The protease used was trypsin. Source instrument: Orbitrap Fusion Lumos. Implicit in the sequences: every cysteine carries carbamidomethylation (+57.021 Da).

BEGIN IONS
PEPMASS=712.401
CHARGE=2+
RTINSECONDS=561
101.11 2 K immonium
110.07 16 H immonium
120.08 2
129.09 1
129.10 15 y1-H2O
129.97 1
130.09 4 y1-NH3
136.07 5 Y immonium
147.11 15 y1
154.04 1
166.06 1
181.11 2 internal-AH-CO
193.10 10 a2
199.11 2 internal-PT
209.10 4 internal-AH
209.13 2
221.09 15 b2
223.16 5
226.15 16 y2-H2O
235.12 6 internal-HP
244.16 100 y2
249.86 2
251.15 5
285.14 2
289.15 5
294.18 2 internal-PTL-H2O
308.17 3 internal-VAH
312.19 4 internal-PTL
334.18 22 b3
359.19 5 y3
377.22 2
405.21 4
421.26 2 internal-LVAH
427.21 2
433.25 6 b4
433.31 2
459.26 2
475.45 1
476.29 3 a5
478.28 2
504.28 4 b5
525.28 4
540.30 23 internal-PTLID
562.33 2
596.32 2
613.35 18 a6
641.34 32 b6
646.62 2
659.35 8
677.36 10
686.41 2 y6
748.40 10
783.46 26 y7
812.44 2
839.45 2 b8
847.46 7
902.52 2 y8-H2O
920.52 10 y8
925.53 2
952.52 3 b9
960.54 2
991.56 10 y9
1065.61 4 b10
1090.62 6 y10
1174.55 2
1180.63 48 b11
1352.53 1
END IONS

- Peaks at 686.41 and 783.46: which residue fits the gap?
  The spacing of 97.05 matches proline (P), whose residue mass is 97.05.

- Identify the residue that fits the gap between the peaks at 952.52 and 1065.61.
  Gap of 113.09 observed, consistent with residue mass 113.08 for leucine or isoleucine (L/I).

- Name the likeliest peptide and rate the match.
  1. GYLVAHPTLIDPK - 99%

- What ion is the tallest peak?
  That peak, m/z 244.16, is y2: the last 2 residues (PK), charge 1+.

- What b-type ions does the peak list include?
  b2, b3, b4, b5, b6, b8, b9, b10 and b11.

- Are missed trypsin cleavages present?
  None.

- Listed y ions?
  y1, y2, y3, y6, y7, y8, y9 and y10.